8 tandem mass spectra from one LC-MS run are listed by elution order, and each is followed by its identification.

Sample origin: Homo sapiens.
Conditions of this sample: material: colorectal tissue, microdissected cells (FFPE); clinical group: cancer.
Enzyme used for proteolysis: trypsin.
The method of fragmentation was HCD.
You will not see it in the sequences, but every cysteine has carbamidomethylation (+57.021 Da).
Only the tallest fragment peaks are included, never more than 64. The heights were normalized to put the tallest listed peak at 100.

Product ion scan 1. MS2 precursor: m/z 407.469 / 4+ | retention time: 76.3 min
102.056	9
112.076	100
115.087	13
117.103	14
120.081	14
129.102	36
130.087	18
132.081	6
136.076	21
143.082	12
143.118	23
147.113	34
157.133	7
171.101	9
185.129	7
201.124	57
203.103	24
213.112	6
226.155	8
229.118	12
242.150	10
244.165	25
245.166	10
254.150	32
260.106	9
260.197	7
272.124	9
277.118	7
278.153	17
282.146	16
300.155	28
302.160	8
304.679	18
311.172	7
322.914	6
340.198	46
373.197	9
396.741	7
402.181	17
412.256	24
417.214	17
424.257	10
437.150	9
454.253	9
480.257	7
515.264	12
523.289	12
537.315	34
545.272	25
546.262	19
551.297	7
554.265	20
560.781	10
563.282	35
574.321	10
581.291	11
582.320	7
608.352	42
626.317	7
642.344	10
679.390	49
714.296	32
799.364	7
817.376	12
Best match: [+42.0106]-EKYEKDIAAYRAK
Confidence: secure
Identified fragments:
102.056	9	E immonium
112.076	100	?
115.087	13	?
117.103	14	?
120.081	14	?
129.102	36	y1-18
130.087	18	y1-17
132.081	6	?
136.076	21	Y immonium
143.082	12	?
143.118	23	?
147.113	34	y1
157.133	7	?
171.101	9	?
185.129	7	?
201.124	57	y2-17
203.103	24	?
213.112	6	?
226.155	8	?
229.118	12	?
242.150	10	?
244.165	25	?
245.166	10	?
254.150	32	?
260.106	9	?
260.197	7	?
272.124	9	?
277.118	7	?
278.153	17	?
282.146	16	b2-18
300.155	28	b2
302.160	8	?
304.679	18	y5^2+
311.172	7	?
322.914	6	?
340.198	46	y6^2+
373.197	9	?
396.741	7	y7^2+
402.181	17	?
412.256	24	?
417.214	17	?
424.257	10	?
437.150	9	?
454.253	9	y8^2+
480.257	7	?
515.264	12	?
523.289	12	?
537.315	34	y4
545.272	25	?
546.262	19	?
551.297	7	?
554.265	20	?
560.781	10	?
563.282	35	?
574.321	10	?
581.291	11	?
582.320	7	?
608.352	42	y5
626.317	7	?
642.344	10	?
679.390	49	y6
714.296	32	?
799.364	7	?
817.376	12	b6-18

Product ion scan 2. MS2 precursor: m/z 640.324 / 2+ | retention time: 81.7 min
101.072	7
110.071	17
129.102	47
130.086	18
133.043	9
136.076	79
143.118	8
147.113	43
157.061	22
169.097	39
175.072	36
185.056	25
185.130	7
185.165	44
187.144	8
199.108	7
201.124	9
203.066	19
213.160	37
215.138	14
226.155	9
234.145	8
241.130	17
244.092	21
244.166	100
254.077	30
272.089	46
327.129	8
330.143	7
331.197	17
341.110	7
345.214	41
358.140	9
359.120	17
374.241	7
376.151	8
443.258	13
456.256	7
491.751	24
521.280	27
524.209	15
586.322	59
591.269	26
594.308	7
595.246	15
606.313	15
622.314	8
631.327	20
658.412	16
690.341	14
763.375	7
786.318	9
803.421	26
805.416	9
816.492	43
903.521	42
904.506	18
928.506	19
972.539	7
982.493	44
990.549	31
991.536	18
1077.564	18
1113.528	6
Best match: N[+0.9840]SSSSGTSLLTPK
Confidence: secure
Identified fragments:
101.072	7	?
110.071	17	?
129.102	47	y1-18
130.086	18	y1-17
133.043	9	?
136.076	79	?
143.118	8	?
147.113	43	y1
157.061	22	?
169.097	39	?
175.072	36	a2
185.056	25	b2-18
185.130	7	?
185.165	44	?
187.144	8	?
199.108	7	?
201.124	9	?
203.066	19	b2
213.160	37	?
215.138	14	?
226.155	9	y2-18
234.145	8	?
241.130	17	?
244.092	21	?
244.166	100	y2
254.077	30	?
272.089	46	b3-18
327.129	8	?
330.143	7	?
331.197	17	?
341.110	7	?
345.214	41	y3
358.140	9	?
359.120	17	b4-18
374.241	7	?
376.151	8	?
443.258	13	y9-18^2+
456.256	7	?
491.751	24	?
521.280	27	?
524.209	15	?
586.322	59	?
591.269	26	?
594.308	7	?
595.246	15	?
606.313	15	?
622.314	8	?
631.327	20	p-18^2+
658.412	16	y6
690.341	14	?
763.375	7	?
786.318	9	?
803.421	26	?
805.416	9	?
816.492	43	y8
903.521	42	y9
904.506	18	?
928.506	19	?
972.539	7	y10-18
982.493	44	?
990.549	31	y10
991.536	18	?
1077.564	18	y11
1113.528	6	?

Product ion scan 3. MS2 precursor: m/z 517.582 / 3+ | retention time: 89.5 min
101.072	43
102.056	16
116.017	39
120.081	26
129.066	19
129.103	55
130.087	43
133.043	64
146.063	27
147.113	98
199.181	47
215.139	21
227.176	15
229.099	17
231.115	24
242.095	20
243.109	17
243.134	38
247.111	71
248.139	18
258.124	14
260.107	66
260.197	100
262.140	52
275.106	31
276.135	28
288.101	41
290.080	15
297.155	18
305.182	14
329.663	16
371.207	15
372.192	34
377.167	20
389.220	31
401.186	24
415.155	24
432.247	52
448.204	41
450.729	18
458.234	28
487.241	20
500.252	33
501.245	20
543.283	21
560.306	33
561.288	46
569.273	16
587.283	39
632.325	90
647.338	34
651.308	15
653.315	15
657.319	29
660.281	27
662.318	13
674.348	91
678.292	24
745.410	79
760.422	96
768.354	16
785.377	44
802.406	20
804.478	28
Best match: QFLECAQNQGDIK
Confidence: secure
Identified fragments:
101.072	43	a1
102.056	16	E immonium
116.017	39	?
120.081	26	F immonium
129.066	19	?
129.103	55	y1-18
130.087	43	y1-17
133.043	64	C(cam) immonium
146.063	27	?
147.113	98	y1
199.181	47	?
215.139	21	?
227.176	15	?
229.099	17	?
231.115	24	?
242.095	20	?
243.109	17	?
243.134	38	?
247.111	71	?
248.139	18	a2
258.124	14	b2-18
260.107	66	?
260.197	100	y2
262.140	52	?
275.106	31	?
276.135	28	b2
288.101	41	?
290.080	15	?
297.155	18	?
305.182	14	?
329.663	16	?
371.207	15	b3-18
372.192	34	b3-17
377.167	20	?
389.220	31	b3
401.186	24	?
415.155	24	int(NQGD)
432.247	52	y4
448.204	41	?
450.729	18	?
458.234	28	?
487.241	20	?
500.252	33	b4-18
501.245	20	?
543.283	21	y5-17
560.306	33	y5
561.288	46	?
569.273	16	?
587.283	39	?
632.325	90	?
647.338	34	?
651.308	15	?
653.315	15	?
657.319	29	y6-17
660.281	27	b5-18
662.318	13	?
674.348	91	y6
678.292	24	b5
745.410	79	?
760.422	96	?
768.354	16	?
785.377	44	y7-17
802.406	20	y7
804.478	28	?

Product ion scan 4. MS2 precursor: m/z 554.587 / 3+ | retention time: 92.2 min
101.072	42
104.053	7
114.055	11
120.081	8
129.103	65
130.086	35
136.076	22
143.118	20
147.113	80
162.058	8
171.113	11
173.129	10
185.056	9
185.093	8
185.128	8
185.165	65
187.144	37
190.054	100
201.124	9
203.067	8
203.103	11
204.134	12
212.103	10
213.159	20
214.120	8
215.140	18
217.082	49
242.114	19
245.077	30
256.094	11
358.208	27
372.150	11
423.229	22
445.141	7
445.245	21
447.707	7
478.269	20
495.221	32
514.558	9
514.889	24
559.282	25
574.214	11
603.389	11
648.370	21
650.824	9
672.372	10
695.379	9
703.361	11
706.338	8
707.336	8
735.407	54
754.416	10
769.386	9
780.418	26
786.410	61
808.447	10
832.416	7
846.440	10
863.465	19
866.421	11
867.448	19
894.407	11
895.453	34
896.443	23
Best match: [+42.0106]-M[+15.9949]DSAGQDINLNSPNK
Confidence: secure
Identified fragments:
101.072	42	Q immonium
104.053	7	M immonium
114.055	11	?
120.081	8	?
129.103	65	y1-18
130.086	35	y1-17
136.076	22	?
143.118	20	?
147.113	80	y1
162.058	8	a1
171.113	11	?
173.129	10	?
185.056	9	?
185.093	8	?
185.128	8	?
185.165	65	?
187.144	37	?
190.054	100	b1
201.124	9	?
203.067	8	?
203.103	11	?
204.134	12	?
212.103	10	?
213.159	20	?
214.120	8	y4-18^2+
215.140	18	?
217.082	49	?
242.114	19	?
245.077	30	?
256.094	11	?
358.208	27	y3
372.150	11	int(AGQD)
423.229	22	?
445.141	7	b4-18
445.245	21	y4
447.707	7	?
478.269	20	?
495.221	32	?
514.558	9	?
514.889	24	?
559.282	25	y5
574.214	11	?
603.389	11	?
648.370	21	?
650.824	9	?
672.372	10	y6
695.379	9	?
703.361	11	?
706.338	8	?
707.336	8	?
735.407	54	?
754.416	10	?
769.386	9	y7-17
780.418	26	?
786.410	61	y7
808.447	10	?
832.416	7	?
846.440	10	?
863.465	19	?
866.421	11	?
867.448	19	?
894.407	11	?
895.453	34	?
896.443	23	?

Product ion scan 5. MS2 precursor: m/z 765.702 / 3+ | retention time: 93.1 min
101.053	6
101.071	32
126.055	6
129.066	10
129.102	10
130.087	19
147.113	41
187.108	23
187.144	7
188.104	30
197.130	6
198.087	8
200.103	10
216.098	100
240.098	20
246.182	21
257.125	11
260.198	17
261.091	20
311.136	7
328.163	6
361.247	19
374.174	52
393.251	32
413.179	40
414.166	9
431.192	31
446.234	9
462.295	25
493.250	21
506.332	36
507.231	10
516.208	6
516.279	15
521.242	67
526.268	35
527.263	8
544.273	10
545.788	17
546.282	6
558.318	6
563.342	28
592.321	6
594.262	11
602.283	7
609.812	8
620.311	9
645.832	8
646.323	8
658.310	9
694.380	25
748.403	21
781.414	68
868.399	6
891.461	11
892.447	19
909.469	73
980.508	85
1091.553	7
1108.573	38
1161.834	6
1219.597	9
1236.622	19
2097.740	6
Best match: NTNTINN[+0.9840]GTQQQAQSMTTTIK
Confidence: probable
Also possible: NTNTIN[+0.9840]NGTQQQAQSMTTTIK (outside chance); NTNTINNGTQ[+0.9840]QQAQSMTTTIK (outside chance)
The fragments leave the site open.
Identified fragments, assuming the first:
101.053	6	?
101.071	32	Q immonium
126.055	6	?
129.066	10	?
129.102	10	y1-18
130.087	19	y1-17
147.113	41	y1
187.108	23	?
187.144	7	?
188.104	30	a2
197.130	6	?
198.087	8	b2-18
200.103	10	int(QA)
216.098	100	b2
240.098	20	?
246.182	21	?
257.125	11	int(QQ)
260.198	17	y2
261.091	20	?
311.136	7	?
328.163	6	int(QQA)
361.247	19	y3
374.174	52	?
393.251	32	?
413.179	40	b4-18
414.166	9	b4-17
431.192	31	b4
446.234	9	y8-18^2+
462.295	25	y4
493.250	21	?
506.332	36	?
507.231	10	?
516.208	6	?
516.279	15	a5
521.242	67	?
526.268	35	b5-18
527.263	8	?
544.273	10	b5
545.788	17	y10-18^2+
546.282	6	y10-17^2+
558.318	6	?
563.342	28	y5
592.321	6	?
594.262	11	?
602.283	7	?
609.812	8	y11-18^2+
620.311	9	?
645.832	8	?
646.323	8	?
658.310	9	b6
694.380	25	y6
748.403	21	?
781.414	68	y7
868.399	6	?
891.461	11	y8-18
892.447	19	y8-17
909.469	73	y8
980.508	85	y9
1091.553	7	y10-17
1108.573	38	y10
1161.834	6	?
1219.597	9	y11-17
1236.622	19	y11
2097.740	6	?

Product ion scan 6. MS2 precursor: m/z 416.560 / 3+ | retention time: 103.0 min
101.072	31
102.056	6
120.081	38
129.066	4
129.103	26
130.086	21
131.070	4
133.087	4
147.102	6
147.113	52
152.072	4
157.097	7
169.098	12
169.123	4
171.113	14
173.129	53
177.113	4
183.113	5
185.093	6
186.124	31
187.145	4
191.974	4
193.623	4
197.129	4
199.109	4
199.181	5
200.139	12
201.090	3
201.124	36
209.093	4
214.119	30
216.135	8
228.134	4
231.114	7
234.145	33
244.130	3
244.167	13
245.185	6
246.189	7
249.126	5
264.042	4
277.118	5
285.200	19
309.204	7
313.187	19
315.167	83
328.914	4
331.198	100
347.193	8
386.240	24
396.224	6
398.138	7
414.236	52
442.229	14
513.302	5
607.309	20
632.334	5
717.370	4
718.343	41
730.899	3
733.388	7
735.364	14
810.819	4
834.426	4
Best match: TVNVVQFEPSK
Confidence: secure
Identified fragments:
101.072	31	Q immonium
102.056	6	E immonium
120.081	38	F immonium
129.066	4	?
129.103	26	y1-18
130.086	21	y1-17
131.070	4	?
133.087	4	?
147.102	6	?
147.113	52	y1
152.072	4	?
157.097	7	y3-18^2+
169.098	12	?
169.123	4	?
171.113	14	?
173.129	53	a2
177.113	4	?
183.113	5	b2-18
185.093	6	int(PS)
186.124	31	int(VN-28)
187.145	4	?
191.974	4	?
193.623	4	?
197.129	4	?
199.109	4	?
199.181	5	?
200.139	12	int(VQ-28)
201.090	3	?
201.124	36	b2
209.093	4	?
214.119	30	int(VN)
216.135	8	y2-18
228.134	4	int(VQ)
231.114	7	?
234.145	33	y2
244.130	3	?
244.167	13	?
245.185	6	?
246.189	7	?
249.126	5	?
264.042	4	?
277.118	5	int(FE)
285.200	19	?
309.204	7	?
313.187	19	y3-18
315.167	83	b3
328.914	4	?
331.198	100	y3
347.193	8	?
386.240	24	a4
396.224	6	b4-18
398.138	7	?
414.236	52	b4
442.229	14	y4-18
513.302	5	b5
607.309	20	y5
632.334	5	?
717.370	4	?
718.343	41	y6-17
730.899	3	?
733.388	7	?
735.364	14	y6
810.819	4	?
834.426	4	?

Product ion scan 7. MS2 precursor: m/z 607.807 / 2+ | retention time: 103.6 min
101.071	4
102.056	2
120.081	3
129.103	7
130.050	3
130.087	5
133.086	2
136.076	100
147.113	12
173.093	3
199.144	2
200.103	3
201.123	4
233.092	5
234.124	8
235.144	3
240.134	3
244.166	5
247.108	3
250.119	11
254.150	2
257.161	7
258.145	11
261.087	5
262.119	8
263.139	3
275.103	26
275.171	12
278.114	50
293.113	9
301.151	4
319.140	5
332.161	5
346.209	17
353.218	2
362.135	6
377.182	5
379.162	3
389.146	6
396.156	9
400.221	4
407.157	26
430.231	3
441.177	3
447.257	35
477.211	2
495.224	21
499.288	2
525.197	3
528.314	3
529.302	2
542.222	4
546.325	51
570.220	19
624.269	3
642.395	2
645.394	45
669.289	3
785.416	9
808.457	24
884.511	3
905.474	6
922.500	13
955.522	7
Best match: [+42.0106]-SYNYVVTAQK
Confidence: secure
Identified fragments:
101.071	4	Q immonium
102.056	2	a1
120.081	3	?
129.103	7	y1-18
130.050	3	b1
130.087	5	y1-17
133.086	2	?
136.076	100	Y immonium
147.113	12	y1
173.093	3	int(TA)
199.144	2	int(VV)
200.103	3	int(AQ)
201.123	4	int(VT)
233.092	5	?
234.124	8	?
235.144	3	int(YV-28)
240.134	3	?
244.166	5	?
247.108	3	?
250.119	11	int(YN-28)
254.150	2	?
257.161	7	y2-18
258.145	11	y2-17
261.087	5	?
262.119	8	?
263.139	3	int(YV)
275.103	26	b2-18
275.171	12	y2
278.114	50	int(YN)
293.113	9	b2
301.151	4	int(TAQ)
319.140	5	?
332.161	5	?
346.209	17	y3
353.218	2	?
362.135	6	?
377.182	5	int(NYV)
379.162	3	a3
389.146	6	b3-18
396.156	9	?
400.221	4	int(VTAQ)
407.157	26	b3
430.231	3	y4-17
441.177	3	int(YNY)
447.257	35	y4
477.211	2	?
495.224	21	?
499.288	2	?
525.197	3	?
528.314	3	y5-18
529.302	2	y5-17
542.222	4	a4
546.325	51	y5
570.220	19	b4
624.269	3	?
642.395	2	?
645.394	45	y6
669.289	3	b5
785.416	9	?
808.457	24	y7
884.511	3	?
905.474	6	y8-17
922.500	13	y8
955.522	7	?

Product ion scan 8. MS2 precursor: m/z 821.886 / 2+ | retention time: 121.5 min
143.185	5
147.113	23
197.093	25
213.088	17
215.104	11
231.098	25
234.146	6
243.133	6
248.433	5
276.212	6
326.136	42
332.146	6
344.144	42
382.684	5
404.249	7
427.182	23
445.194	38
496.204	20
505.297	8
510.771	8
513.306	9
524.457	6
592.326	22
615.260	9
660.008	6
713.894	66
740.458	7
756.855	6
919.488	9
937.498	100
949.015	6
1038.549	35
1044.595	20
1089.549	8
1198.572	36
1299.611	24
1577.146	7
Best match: [+43.0058]-ATQTCTPTFSTGSIK
Confidence: probable
Identified fragments:
143.185	5	?
147.113	23	y1
197.093	25	?
213.088	17	?
215.104	11	?
231.098	25	?
234.146	6	?
243.133	6	?
248.433	5	?
276.212	6	?
326.136	42	?
332.146	6	?
344.144	42	?
382.684	5	?
404.249	7	y4
427.182	23	?
445.194	38	?
496.204	20	?
505.297	8	y5
510.771	8	y10-18^2+
513.306	9	?
524.457	6	?
592.326	22	y6
615.260	9	?
660.008	6	?
713.894	66	?
740.458	7	?
756.855	6	?
919.488	9	y9-18
937.498	100	y9
949.015	6	?
1038.549	35	y10
1044.595	20	?
1089.549	8	?
1198.572	36	y11
1299.611	24	y12
1577.146	7	?